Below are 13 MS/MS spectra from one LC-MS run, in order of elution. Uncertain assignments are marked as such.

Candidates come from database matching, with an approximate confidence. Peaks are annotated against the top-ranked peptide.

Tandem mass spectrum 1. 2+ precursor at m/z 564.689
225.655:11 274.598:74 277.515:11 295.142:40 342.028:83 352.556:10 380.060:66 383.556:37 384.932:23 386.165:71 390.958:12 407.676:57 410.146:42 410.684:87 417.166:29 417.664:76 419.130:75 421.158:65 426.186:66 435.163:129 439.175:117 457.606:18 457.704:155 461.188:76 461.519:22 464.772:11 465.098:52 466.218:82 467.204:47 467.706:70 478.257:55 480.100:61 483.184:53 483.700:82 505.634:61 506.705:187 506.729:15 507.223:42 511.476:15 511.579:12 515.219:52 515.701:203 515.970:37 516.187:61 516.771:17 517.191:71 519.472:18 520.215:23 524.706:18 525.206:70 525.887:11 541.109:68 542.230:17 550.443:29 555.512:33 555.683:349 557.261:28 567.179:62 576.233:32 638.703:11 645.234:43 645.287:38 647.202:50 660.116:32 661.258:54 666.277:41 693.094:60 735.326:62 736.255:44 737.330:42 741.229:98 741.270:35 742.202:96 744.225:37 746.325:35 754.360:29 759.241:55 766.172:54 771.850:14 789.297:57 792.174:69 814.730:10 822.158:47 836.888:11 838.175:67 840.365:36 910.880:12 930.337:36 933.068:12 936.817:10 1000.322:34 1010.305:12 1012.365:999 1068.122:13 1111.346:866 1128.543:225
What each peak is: 439.175 (y(3)) | 576.233 (y(4)) | 736.255 (y(5)) | 417.166 (y(6)(2+)) | 1000.322 (y(7)) | 421.158 (y(3)-H2O) | 478.257 (y(4)-H3PO4) | 295.142 (b(3)-H3PO4) | 759.241 (b(6)-H3PO4) | 515.701 (p-H3PO4(2+)) | 555.683 (p-H2O(2+))
Top hit: QS(+79.97)PC(+57.02)HS(+79.97)PR
ID confidence: 99%
Not ruled out: none
PTMs: phosphorylation on S2, carbamidomethylation on C4 and phosphorylation on S6
Calculated mass: 1127.3621 Da

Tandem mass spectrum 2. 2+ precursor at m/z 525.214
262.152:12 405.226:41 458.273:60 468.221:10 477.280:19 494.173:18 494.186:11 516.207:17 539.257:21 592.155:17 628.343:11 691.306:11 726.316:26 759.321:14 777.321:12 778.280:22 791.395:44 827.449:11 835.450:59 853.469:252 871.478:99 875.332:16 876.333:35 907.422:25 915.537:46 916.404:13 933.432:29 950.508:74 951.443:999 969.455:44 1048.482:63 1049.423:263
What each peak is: 262.152 (y(2)) | 458.273 (y(4)) | 726.316 (y(6)) | 592.155 (b(4)) | 628.343 (y(6)-H3PO4) | 494.173 (b(4)-H3PO4) | 777.321 (b(7)-H3PO4) | 516.207 (p-H2O(2+)) | 1049.423 (p)
Top hit: S(+79.97)RTS(+79.97)PVSR
ID confidence: 85%
Not ruled out: S(+79.97)RT(+79.97)SPVSR - 5%
The peaks do not settle the modification site.
PTMs: phosphorylation on S1 and phosphorylation on S4
Calculated mass: 1048.4104 Da

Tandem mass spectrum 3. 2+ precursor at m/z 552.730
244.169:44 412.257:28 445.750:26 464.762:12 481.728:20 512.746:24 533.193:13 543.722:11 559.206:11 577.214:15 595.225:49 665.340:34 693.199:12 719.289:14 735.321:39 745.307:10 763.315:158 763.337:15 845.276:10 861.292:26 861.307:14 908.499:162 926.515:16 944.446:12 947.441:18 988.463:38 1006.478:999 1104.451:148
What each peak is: 244.169 (y(2)) | 412.257 (y(4)) | 861.307 (y(7)) | 693.199 (b(5)) | 861.292 (b(7)) | 763.337 (y(7)-H3PO4) | 595.225 (b(5)-H3PO4) | 763.315 (b(7)-H3PO4) | 543.722 (p-H2O(2+)) | 1104.451 (p)
Top hit: SRS(+79.97)TT(+79.97)PAPK
ID confidence: 55%
Not ruled out: SRST(+79.97)T(+79.97)PAPK - 15%; SRS(+79.97)T(+79.97)TPAPK - 10%; S(+79.97)RSTT(+79.97)PAPK - 5%; none of these - 15%
The peaks do not settle the modification site.

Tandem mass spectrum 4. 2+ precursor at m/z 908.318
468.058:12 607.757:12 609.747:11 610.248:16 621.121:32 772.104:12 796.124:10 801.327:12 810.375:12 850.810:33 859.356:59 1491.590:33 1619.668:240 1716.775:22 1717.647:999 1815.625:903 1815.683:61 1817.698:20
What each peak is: 609.747 (y(9)(2+)) | 1491.590 (y(12)) | 1815.625 (p) | 610.248 (y(9)(2+)+i)
Top hit: (+42.01)-S(+79.97)DSGEQNY(+79.97)GERESR
ID confidence: 35%
Not ruled out: (+42.01)-S(+79.97)DSGEQNYGERES(+79.97)R - 20%; none of these - 45%
The peaks do not settle the modification site.

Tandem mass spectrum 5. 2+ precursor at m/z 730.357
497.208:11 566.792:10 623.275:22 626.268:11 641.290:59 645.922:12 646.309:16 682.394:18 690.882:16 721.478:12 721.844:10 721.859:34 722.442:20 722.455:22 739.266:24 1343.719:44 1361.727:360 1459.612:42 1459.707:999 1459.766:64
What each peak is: 646.309 (y(11)(2+)) | 739.266 (b(7)) | 641.290 (b(7)-H3PO4) | 721.844 (p-NH3(2+)) | 1459.707 (p)
Top hit: APQTSSS(+79.97)PPPVRR
ID confidence: 30%
Not ruled out: APQTSS(+79.97)SPPPVRR - 15%; APQTS(+79.97)SSPPPVRR - 10%; APQT(+79.97)SSSPPPVRR - 5%; none of these - 40%
The peaks do not settle the modification site.

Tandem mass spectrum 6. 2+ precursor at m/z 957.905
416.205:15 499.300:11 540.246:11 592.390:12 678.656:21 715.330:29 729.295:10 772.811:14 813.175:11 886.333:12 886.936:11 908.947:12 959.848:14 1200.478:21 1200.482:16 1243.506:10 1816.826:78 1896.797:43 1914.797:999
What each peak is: 1200.478 (y(11)) | 729.295 (y(14)(2+)) | 772.811 (y(15)(2+)) | 715.330 (b(8)) | 1243.506 (b(14)) | 540.246 (y(4)-NH3) | 1914.797 (p)
Top hit: AGLESGAEPGDGDSDTT(+79.97)KK
ID confidence: 25%
Not ruled out: AGLESGAEPGDGDSDT(+79.97)TKK - 25%; AGLESGAEPGDGDS(+79.97)DTTKK - 10%; none of these - 40%
The peaks do not settle the modification site.

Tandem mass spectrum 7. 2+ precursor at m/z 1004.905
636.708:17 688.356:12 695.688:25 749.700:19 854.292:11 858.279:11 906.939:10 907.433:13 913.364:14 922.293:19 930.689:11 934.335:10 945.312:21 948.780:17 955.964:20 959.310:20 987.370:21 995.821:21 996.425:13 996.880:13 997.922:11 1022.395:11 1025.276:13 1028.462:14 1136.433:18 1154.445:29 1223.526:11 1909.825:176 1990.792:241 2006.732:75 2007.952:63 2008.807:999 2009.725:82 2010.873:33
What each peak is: 688.356 (y(6)) | 854.292 (b(7)) | 1154.445 (b(10)) | 1136.433 (b(10)-H2O) | 2008.807 (p)
Top hit: ERES(+79.97)SANNSVS(+79.97)PSESLR
ID confidence: 25%
Not ruled out: ERESS(+79.97)ANNSVS(+79.97)PSESLR - 25%; none of these - 50%
The peaks do not settle the modification site.

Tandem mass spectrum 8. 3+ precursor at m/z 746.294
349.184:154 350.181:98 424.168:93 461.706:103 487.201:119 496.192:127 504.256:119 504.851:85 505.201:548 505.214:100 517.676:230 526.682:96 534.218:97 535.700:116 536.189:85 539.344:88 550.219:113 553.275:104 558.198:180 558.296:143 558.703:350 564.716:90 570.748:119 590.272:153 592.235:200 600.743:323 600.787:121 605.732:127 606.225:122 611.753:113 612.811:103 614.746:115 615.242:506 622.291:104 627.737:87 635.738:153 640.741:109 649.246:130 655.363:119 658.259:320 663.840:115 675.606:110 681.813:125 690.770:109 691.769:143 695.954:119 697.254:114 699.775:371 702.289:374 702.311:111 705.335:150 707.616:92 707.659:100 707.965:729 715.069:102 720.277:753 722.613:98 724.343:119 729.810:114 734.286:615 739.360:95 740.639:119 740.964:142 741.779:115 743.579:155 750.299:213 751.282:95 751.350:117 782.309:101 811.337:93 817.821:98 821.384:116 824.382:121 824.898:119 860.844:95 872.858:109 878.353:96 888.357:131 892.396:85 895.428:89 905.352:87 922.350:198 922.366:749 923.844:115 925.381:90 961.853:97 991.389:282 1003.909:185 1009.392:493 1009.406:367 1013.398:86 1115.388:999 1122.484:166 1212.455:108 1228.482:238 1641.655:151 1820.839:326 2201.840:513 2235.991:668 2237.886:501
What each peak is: 349.184 (y(3)) | 553.275 (y(5)) | 720.277 (y(6)) | 922.366 (y(8)) | 1009.392 (y(9)) | 505.201 (y(9)(2+)) | 1122.484 (y(10)) | 1115.388 (b(10)) | 558.198 (b(10)(2+)) | 1228.482 (b(11)) | 614.746 (b(11)(2+)) | 658.259 (b(12)(2+)) | 622.291 (y(6)-H3PO4) | 824.382 (y(8)-H3PO4) | 905.352 (y(8)-NH3) | 991.389 (y(9)-H2O) | 496.192 (y(9)-H2O(2+)) | 782.309 (y(14)-H2O(2+)) | 605.732 (b(11)-H2O(2+)) | 606.225 (b(11)-NH3(2+)) | 649.246 (b(12)-H2O(2+)) | 699.775 (b(13)-H2O(2+)) | 750.299 (b(14)-H2O(2+))
Top hit: DSTSQHDDDNISTTS(+79.97)GFSSR
ID confidence: 85%
Not ruled out: none of these - 15%
PTMs: phosphorylation on S15
Calculated mass: 2235.8553 Da

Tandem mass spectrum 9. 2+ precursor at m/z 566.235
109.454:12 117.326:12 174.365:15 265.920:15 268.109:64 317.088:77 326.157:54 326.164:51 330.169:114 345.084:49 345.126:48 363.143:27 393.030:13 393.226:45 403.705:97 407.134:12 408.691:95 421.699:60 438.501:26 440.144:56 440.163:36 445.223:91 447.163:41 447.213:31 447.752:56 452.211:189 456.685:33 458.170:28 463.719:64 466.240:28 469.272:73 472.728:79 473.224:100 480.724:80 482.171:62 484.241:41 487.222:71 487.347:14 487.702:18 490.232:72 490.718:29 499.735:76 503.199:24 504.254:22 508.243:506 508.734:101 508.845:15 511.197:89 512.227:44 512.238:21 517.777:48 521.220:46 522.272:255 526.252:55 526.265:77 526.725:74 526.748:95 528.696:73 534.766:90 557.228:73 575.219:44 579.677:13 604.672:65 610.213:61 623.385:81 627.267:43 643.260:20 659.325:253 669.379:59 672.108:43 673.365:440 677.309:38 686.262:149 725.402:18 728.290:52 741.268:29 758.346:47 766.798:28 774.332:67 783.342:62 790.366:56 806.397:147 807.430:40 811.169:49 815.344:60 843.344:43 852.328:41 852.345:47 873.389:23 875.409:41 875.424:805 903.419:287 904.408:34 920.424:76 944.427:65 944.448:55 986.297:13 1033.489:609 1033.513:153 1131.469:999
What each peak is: 393.226 (y(3)) | 522.272 (y(4)) | 659.325 (y(5)) | 330.169 (y(5)(2+)) | 806.397 (y(6)) | 403.705 (y(6)(2+)) | 610.213 (b(5)) | 504.254 (y(4)-H2O) | 875.409 (y(7)-H3PO4) | 512.227 (b(5)-H3PO4) | 557.228 (p-H2O(2+)) | 1131.469 (p)
Top hit: ASS(+79.97)FHEFAR
ID confidence: 50%
Not ruled out: AS(+79.97)SFHEFAR - 40%
The peaks do not settle the modification site.

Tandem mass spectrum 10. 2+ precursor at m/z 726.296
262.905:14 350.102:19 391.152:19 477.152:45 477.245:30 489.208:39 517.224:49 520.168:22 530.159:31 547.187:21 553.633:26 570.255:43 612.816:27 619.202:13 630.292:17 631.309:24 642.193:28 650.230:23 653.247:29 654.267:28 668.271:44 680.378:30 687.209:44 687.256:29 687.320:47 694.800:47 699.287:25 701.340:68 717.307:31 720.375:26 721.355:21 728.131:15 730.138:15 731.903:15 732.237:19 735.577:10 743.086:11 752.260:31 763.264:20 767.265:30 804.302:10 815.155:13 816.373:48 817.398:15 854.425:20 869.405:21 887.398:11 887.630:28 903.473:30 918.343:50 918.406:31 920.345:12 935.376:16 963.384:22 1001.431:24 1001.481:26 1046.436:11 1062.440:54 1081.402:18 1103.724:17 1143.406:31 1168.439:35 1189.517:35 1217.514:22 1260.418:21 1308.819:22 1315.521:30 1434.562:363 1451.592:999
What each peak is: 517.224 (y(3)) | 630.292 (y(4)) | 701.340 (y(5)) | 816.373 (y(6)) | 887.398 (y(7)) | 1001.431 (y(8)) | 1189.517 (y(10)) | 350.102 (b(3)) | 935.376 (b(9)) | 869.405 (y(7)-H2O) | 547.187 (b(5)-H2O) | 619.202 (b(6)-NH3) | 687.256 (b(7)-CH4SO) | 918.343 (b(9)-NH3) | 1451.592 (p)
Top hit: M(+15.99)DSTNADALY(+79.97)VR
ID confidence: 90%
Not ruled out: none
PTMs: oxidation on M1 and phosphorylation on Y10
Calculated mass: 1450.5800 Da

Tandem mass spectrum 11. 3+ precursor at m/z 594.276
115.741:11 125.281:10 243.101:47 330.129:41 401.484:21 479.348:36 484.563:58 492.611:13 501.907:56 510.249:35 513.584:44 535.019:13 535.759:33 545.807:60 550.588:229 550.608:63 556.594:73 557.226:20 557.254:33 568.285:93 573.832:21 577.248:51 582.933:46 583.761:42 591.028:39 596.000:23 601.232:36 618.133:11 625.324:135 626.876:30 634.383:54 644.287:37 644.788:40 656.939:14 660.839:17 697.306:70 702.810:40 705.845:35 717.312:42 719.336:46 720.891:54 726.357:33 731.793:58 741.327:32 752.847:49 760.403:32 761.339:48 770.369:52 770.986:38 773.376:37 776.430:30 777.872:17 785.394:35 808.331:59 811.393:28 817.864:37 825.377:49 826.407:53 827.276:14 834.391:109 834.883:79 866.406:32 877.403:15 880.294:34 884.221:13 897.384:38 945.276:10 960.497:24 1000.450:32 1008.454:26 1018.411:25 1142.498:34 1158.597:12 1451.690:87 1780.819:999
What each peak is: 1008.454 (y(7)) | 625.324 (y(9)(2+)) | 1451.690 (y(11)) | 726.357 (y(11)(2+)) | 513.584 (y(12)(3+)) | 834.391 (y(13)(2+)) | 556.594 (y(13)(3+)) | 243.101 (b(2)) | 330.129 (b(3)) | 773.376 (b(7)) | 660.839 (b(11)(2+)) | 817.864 (b(13)(2+)) | 761.339 (y(12)-NH3(2+)) | 825.377 (y(13)-H2O(2+)) | 1780.819 (p)
Top hit: (+42.01)-AESSDKLYRVEY(+79.97)AK
ID confidence: 60%
Not ruled out: (+42.01)-AESSDKLY(+79.97)RVEYAK - 30%
The peaks do not settle the modification site.

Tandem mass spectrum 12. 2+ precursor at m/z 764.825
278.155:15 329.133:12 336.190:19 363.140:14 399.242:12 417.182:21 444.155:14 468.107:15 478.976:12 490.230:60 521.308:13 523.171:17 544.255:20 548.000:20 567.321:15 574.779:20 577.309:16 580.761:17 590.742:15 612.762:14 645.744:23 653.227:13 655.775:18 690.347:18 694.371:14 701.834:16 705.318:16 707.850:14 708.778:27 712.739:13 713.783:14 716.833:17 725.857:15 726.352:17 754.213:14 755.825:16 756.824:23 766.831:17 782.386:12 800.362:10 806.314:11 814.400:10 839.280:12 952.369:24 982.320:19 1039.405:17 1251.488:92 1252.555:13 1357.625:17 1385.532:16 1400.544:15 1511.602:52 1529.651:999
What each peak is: 278.155 (y(2)) | 490.230 (y(4)) | 690.347 (y(6)) | 839.280 (b(6)) | 952.369 (b(7)) | 1039.405 (b(8)) | 1251.488 (b(10)) | 755.825 (p-H2O(2+))
Top hit: IC(+57.02)ANHY(+79.97)ISPDMK
ID confidence: 90%
Not ruled out: none
PTMs: carbamidomethylation on C2 and phosphorylation on Y6
Calculated mass: 1527.6251 Da

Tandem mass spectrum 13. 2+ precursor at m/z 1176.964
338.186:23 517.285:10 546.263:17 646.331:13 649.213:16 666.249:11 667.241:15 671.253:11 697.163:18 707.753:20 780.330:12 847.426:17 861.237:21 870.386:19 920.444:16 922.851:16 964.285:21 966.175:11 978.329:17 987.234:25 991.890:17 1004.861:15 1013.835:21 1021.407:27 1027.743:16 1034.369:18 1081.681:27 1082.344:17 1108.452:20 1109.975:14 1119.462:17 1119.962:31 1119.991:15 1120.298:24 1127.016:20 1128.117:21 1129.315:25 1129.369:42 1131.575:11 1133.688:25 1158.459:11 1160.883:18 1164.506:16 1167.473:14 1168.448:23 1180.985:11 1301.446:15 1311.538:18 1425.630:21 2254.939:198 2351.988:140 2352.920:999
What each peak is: 338.186 (y(2)) | 920.444 (y(7)) | 1164.506 (y(9)) | 666.249 (b(6)) | 649.213 (b(6)-NH3) | 1301.446 (b(11)-NH3) | 1168.448 (p-NH3(2+)) | 2352.920 (p)
Top hit: ENSGDYIS(+79.97)ENEDPELQDYR
ID confidence: 50%
Not ruled out: ENSGDY(+79.97)ISENEDPELQDYR - 10%; none of these - 40%
The peaks do not settle the modification site.

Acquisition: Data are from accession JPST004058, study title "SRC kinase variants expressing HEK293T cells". The sample analysed here came from Homo sapiens. Experimental condition: strain: HEK293T; material: cell lysate; extract: TiO2 phosphopeptide enrichment. The digestion used trypsin.